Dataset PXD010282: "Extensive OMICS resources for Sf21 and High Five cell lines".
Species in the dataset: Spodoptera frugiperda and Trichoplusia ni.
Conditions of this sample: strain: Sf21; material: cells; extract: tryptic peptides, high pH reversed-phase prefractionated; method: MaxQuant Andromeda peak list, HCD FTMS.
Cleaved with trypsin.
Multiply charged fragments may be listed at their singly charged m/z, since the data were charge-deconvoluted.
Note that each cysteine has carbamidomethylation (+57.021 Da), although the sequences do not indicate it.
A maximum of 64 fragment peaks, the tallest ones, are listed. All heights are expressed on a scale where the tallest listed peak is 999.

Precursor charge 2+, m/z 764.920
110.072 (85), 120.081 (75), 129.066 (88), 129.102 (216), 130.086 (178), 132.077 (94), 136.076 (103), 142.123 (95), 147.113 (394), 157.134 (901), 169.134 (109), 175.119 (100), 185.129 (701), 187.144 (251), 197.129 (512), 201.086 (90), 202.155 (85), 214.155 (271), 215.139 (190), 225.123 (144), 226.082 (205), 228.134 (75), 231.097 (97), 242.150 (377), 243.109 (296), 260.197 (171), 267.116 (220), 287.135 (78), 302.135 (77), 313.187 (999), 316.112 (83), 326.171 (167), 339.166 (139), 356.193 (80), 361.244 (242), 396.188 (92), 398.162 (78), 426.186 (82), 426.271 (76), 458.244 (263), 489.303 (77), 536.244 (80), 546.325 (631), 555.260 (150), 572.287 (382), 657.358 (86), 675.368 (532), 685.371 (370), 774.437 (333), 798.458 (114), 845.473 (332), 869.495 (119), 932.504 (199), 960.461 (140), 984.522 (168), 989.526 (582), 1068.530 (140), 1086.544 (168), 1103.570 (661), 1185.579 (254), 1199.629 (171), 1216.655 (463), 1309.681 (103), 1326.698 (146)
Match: ALQLNGSAVEGQTIK [0.99]
Mods: none
Matched intensity: 69%
Backbone bonds with an ion: 13 of 14
Protein match: Probable splicing factor, arginine/serine-rich 7 isoform X1 (LOC118266089, A0A2H1VGH1)
Protein positions: 225-239
Organism: Spodoptera frugiperda
Neutral mass: 1527.825 Da
Matched peaks:
y1-H2O+ 129.102
y1-NH3+ 130.086
y1+ 147.113
a2+ 157.134
b2+ 185.129
internal TI-CO 187.144
internal TI-H2O 197.129
internal LQ-CO 214.155
internal TI 215.139
internal LN 228.134
internal LQ 242.150
y2+ 260.197
internal GQT 287.135
b3+ 313.187
internal QLN 356.193
y3+ 361.244
b4+ 426.271
y9-NH3++ 458.244
y4+ 489.303
y5+ 546.325
y6-H2O+ 657.358
y6+ 675.368
y7+ 774.437
y8+ 845.473
y9+ 932.504
y10+ 989.526
y11-NH3+ 1086.544
y11+ 1103.570
y12-NH3+ 1199.629
y12+ 1216.655
y13-H2O+ 1326.698